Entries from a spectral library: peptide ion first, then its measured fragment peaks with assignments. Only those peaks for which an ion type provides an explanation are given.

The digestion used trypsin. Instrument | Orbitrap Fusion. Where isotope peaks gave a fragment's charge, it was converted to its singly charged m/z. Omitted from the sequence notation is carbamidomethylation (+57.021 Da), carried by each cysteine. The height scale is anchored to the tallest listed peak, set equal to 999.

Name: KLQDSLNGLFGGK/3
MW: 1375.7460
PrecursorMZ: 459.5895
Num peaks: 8
120.08 999 imm. F
129.10 654 y1-H2O
147.11 230 y1
261.16 492 y3
370.24 150 b3
408.22 763 y4
485.27 157 b4
578.33 293 y6
How sure: 99%

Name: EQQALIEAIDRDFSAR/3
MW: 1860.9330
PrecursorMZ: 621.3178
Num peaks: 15
101.07 441 imm. Q
102.06 260 a1
120.08 320 imm. F
175.12 606 y1
240.10 752 b2-H2O
368.16 999 b3-H2O
439.19 432 b4-H2O
480.26 262 y4
525.77 198 y9(2+)
646.84 319 y11(2+)
703.37 426 y12(2+)
794.42 171 b7-H2O
802.92 192 y14(2+)
1179.58 571 y10
1476.77 818 y13
How sure: 99%